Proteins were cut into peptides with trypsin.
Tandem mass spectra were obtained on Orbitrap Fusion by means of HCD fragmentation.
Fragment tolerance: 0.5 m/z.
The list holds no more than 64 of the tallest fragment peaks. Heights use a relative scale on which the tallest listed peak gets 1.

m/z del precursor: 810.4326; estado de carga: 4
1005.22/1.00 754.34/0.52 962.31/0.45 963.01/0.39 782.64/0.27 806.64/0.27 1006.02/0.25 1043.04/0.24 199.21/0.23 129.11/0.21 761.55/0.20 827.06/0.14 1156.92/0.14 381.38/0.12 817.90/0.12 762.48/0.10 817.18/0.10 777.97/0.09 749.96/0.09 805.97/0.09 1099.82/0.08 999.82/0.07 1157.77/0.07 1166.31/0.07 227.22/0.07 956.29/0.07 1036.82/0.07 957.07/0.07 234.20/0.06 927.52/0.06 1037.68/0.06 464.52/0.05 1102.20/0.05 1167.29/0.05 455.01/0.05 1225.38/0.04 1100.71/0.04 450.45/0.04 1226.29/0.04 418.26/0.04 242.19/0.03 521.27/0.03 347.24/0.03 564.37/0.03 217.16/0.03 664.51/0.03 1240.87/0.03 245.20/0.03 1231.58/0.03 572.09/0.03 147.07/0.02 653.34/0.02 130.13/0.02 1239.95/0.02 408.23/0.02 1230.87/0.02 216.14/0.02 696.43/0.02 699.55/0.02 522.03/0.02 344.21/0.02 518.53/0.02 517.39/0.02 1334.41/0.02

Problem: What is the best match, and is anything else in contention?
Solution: ILKGQLHHNTGEETRLEMDKFPFVALSK - firm, 99%

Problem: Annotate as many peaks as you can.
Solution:
| m/z | ion |
|---|---|
| 129.11 | y1-H2O |
| 147.07 | y1 |
| 199.21 | a2 |
| 216.14 | y2-H2O |
| 217.16 | y2-NH3 |
| 227.22 | b2 |
| 234.20 | y2 |
| 347.24 | y3 |
| 381.38 | y7++ |
| 418.26 | y4 |
| 455.01 | y8++ |
| 464.52 | b8++ |
| 517.39 | y5 |
| 521.27 | b9++ |
| 653.34 | b6 |
| 664.51 | y6 |
| 761.55 | y7 |
| 762.48 | y7 isotope |
| 777.97 | b20+++ |
| 805.97 | precursor-H2O++++ |
| 817.18 | y21+++ |
| 827.06 | b21+++ |
| 927.52 | b8 |
| 962.31 | y25+++ |
| 1005.22 | y26+++ |
| 1043.04 | y27+++ |
| 1099.82 | y19++ |
| 1102.20 | b19++ |
| 1156.92 | y20++ |
| 1166.31 | b20++ |
| 1225.38 | y21++ |
| 1239.95 | b21++ |

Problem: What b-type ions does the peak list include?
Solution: b2, b6, b8, b9, b19, b20 and b21.

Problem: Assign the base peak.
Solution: m/z 1005.22 is labelled y26+++, which refers to the last 26 residues (KGQLHHNTGEETRLEMDKFPFVALSK), charge 3+.

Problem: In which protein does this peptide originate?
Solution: Alkaline phosphatase, tissue-nonspecific isozyme (Alpl, P09242), residues 72 to 99 (other genes whose proteins hold it: 1).